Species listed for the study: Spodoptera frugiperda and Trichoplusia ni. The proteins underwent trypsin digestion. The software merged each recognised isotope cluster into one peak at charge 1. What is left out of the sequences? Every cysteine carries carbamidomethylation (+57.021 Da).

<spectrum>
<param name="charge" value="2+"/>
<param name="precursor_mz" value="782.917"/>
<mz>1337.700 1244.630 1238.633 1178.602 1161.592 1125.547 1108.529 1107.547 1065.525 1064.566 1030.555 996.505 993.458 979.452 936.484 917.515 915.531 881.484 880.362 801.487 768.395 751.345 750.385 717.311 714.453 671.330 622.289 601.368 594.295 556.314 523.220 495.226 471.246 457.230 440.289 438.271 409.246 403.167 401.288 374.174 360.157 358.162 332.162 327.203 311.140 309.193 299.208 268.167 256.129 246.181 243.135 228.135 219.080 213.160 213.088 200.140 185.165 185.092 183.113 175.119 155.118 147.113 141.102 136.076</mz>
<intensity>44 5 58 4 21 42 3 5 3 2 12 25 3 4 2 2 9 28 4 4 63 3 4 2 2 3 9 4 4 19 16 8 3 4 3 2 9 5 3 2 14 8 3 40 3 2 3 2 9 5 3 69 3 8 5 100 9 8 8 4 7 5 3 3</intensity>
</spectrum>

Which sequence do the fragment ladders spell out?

Since the precursor at m/z 782.917 has charge 2+, its neutral mass is 1563.819 Da.

Start at 19.018 (water plus a proton) and follow the y series from the C-terminus:
y1 147.113: +128.095 = K
y2 246.181: +99.068 = V
y3 409.246: +163.065 = Y
y4 556.314: +147.068 = F
y6 768.395: +212.081 = a gap consistent with D + P
y7 881.484: +113.089 = L/I
y8 996.505: +115.021 = D
y9 1125.547: +129.042 = E
y10 1238.633: +113.086 = L/I
y11 1337.700: +99.067 = V
MH+ exceeds the last y ion by 227.13, corresponding to a gap consistent with A + R, or L/I + N, or Q + V

Take a proton (1.007) as the start and read the b series from the N-terminus:
b2 228.135: +227.128 = a gap consistent with A + R, or L/I + N, or Q + V
b3 327.203: +99.068 = V
b4 440.289: +113.086 = L/I

Combined: {227.128}VLEDL{212.081}FYVK. These steps give only the mass of each gap. L stands for leucine or isoleucine, which have the same mass.

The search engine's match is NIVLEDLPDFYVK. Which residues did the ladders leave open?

227.128 Da is NI, whose residues add up to 227.127.
212.081 Da is PD, whose residues add up to 212.080.
Total: 1563.818 Da calculated, 1563.819 Da from the precursor.

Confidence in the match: 99%
Peak annotations:
200.140  a_2
228.135  b_2
768.395  y_6
1238.633  y_10
1337.700  y_11
1125.547  y_9
327.203  b_3
881.484  y_7
996.505  y_8
556.314  y_4
523.220  int PDFY
360.157  int PDF
409.246  y_3
622.289  int PDFYV
185.165  int IV-CO
185.092  int PD-CO
213.160  int IV
358.162  int LED
246.181  y_2
1107.547  y_9-H2O
213.088  int PD
147.113  y_1
457.230  int VLED
750.385  y_6-H2O
440.289  b_4
243.135  int LE
1108.529  y_9-NH3
299.208  a_3
136.076  imm(Y)
311.140  int FY
471.246  int LEDL
309.193  b_3-H2O